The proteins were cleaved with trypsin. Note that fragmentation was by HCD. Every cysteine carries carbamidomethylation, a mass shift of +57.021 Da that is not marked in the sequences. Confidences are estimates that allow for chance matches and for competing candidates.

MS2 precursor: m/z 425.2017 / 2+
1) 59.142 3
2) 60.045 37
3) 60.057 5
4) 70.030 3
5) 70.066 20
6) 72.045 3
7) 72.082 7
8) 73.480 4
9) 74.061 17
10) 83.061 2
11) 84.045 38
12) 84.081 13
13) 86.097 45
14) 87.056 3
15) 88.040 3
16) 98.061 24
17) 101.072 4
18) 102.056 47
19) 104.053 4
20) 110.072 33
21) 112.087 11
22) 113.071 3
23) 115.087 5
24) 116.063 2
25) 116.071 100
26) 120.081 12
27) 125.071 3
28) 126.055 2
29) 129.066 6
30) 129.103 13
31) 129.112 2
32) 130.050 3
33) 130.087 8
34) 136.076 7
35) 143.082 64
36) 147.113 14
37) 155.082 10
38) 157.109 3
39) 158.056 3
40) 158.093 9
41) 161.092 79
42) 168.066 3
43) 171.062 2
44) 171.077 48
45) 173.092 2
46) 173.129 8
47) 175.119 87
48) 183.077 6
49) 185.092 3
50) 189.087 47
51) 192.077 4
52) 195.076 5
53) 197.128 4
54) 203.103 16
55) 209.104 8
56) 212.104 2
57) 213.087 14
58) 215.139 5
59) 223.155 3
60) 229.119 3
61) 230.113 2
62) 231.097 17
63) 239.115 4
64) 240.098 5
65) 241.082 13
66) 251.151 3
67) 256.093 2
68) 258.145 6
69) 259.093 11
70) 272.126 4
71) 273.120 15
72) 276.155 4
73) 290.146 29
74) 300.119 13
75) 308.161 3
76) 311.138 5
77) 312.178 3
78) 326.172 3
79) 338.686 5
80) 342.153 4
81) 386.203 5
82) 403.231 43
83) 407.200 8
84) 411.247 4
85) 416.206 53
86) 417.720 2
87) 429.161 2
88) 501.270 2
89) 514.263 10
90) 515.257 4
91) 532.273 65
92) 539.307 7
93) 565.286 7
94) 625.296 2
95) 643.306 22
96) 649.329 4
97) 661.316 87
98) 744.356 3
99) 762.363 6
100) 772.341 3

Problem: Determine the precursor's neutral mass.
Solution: The m/z less the proton mass (1.00728), all multiplied by 2, is 848.389 Da.

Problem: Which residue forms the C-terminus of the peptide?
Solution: Lysine (K)

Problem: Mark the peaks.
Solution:
147.11: y1
403.23: y3
532.27: y4
661.32: y5
189.09: b2
129.10: y1-H2O
130.09: y1-NH3
258.15: y2-NH3
386.20: y3-NH3
514.26: y4-H2O
643.31: y5-H2O
171.08: b2-H2O
300.12: b3-H2O
429.16: b4-H2O
74.06: a1
161.09: a2
60.05: imm. S
84.05: imm. E-H2O
84.08: imm. K-NH3
101.07: imm. Q
102.06: imm. E

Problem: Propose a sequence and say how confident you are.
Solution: TSEEQQK 0.85; STEEQQK 0.05
Two adjacent residues could be the other way round.

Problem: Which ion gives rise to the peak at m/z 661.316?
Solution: m/z 661.316 corresponds to y5, i.e. the last 5 residues (EEQQK), charge 1+.